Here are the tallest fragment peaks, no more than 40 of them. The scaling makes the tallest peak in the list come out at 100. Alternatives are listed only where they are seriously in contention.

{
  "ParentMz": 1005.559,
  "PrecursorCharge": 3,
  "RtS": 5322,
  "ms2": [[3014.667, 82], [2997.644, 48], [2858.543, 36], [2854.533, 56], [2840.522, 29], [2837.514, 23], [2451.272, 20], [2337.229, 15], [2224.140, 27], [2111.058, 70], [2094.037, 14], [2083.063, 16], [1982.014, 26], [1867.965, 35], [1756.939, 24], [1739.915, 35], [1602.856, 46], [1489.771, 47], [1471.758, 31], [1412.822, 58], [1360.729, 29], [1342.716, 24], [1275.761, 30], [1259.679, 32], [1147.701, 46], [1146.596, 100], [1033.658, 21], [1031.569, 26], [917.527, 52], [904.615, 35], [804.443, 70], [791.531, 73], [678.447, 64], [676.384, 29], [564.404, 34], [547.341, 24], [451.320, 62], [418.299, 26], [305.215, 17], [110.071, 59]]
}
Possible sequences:
#1 (tmtpro)-LEEQLNDLTELHQNEILNLK(tmtpro) (prob. 99%)
Mods: a TMTpro tag on the N-terminus and a TMTpro tag on K20 | Chemical formula: C120[13C]14H222N30[15N]4O43 | Monoisotopic mass: 3013.6581 Da | Backbone bonds with an ion: 19 of 19 | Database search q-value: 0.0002 | Organism: Rattus norvegicus | Measured neutral mass: 3013.655 Da
Peak annotations:
451.320	y1
564.404	y2
678.447	y3
791.531	y4
904.615	y5
1033.658	y6
1147.701	y7
1275.761	y8
1412.822	y9
418.299	b1
547.341	b2
676.384	b3
804.443	b4
917.527	b5
1031.569	b6
1146.596	b7
1259.679	b8
1360.729	b9
1489.771	b10
1602.856	b11
1739.915	b12
1867.965	b13
1982.014	b14
2111.058	b15
2224.140	b16
2337.229	b17
2451.272	b18
1342.716	b9-H2O
1471.758	b10-H2O
2094.037	b15-NH3
2083.063	a15
3014.667	parent
110.071	imm H
305.215	whole tag

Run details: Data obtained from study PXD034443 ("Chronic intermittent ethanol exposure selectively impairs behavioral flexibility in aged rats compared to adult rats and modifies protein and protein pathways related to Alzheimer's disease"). The origin of the sample is Rattus norvegicus. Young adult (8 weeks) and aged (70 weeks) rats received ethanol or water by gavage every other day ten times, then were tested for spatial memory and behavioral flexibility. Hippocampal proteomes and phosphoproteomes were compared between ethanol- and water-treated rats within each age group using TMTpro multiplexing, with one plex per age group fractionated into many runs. Conditions of this sample: material: hippocampus; time: aged (70 weeks old at start); tmt mix: ethanol gavage and water gavage rats; fraction: 22. The digesting enzyme was trypsin. MS instrument: Q Exactive HF.